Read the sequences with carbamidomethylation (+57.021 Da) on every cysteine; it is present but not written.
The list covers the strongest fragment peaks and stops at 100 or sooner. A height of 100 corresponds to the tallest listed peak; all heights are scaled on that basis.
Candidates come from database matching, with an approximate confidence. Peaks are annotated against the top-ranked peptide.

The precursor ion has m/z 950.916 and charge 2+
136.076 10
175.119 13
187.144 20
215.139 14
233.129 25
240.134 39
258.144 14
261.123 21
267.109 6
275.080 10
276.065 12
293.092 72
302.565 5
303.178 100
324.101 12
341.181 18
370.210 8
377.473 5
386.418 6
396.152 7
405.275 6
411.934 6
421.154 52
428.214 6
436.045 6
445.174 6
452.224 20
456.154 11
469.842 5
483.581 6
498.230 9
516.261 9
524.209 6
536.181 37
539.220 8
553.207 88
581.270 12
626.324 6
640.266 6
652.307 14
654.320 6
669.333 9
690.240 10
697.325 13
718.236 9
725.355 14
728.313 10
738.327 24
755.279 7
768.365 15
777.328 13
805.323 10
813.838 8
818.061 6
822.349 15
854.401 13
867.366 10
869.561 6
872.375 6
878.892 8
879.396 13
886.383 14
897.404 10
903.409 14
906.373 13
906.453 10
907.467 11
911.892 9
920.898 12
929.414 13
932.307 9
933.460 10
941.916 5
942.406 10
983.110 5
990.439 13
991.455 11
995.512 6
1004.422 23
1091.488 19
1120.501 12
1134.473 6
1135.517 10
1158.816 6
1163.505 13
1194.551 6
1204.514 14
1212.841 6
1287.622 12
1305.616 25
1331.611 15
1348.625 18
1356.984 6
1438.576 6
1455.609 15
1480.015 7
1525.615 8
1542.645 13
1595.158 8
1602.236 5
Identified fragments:
293.092 y2
456.154 y3
553.207 y4
738.327 y6
867.366 y7
1004.422 y8
1204.514 y10
1455.609 y13
728.313 y13++
1542.645 y14
822.349 y15++
878.892 y16++
258.144 b2
697.325 b7
768.365 b8
897.404 b9
1163.505 b11
1348.625 b13
275.080 y2-H2O
276.065 y2-NH3
536.181 y4-NH3
1438.576 y13-NH3
1525.615 y14-NH3
813.838 y15-NH3++
240.134 b2-H2O
341.181 b3-H2O
428.214 b4-H2O
879.396 b9-H2O
1331.611 b13-NH3
669.333 a7
1135.517 a11
941.916 precursor-H2O++
942.406 precursor-NH3++
187.144 internal LT-CO
215.139 internal LT
233.129 internal PY-CO
261.123 internal PY
267.109 internal EH
324.101 internal YC
396.152 internal EHE
421.154 internal PYC
452.224 internal HEGK
136.076 imm Y
Assignment: (+43.01)-TLTSGGHAEHEGKPYCN, 0.99
Modifications: carbamylation on the N-terminus; Elemental formula: C78H117N25O29S; Calculated mass: 1899.8170 Da; Protein's organism: Homo sapiens; Residues the ladder does not order: G5-H7, G12-K13, C16-N17

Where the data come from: The sample analysed here came from Homo sapiens. Conditions of this sample: clinical group: histologically normal; time: adult; material: CD4+ T cells; extract: basic reversed-phase peptide fractionation; method: basic reversed-phase fractionation, LTQ Orbitrap Elite; fraction: 10. Fragmentation mode: HCD.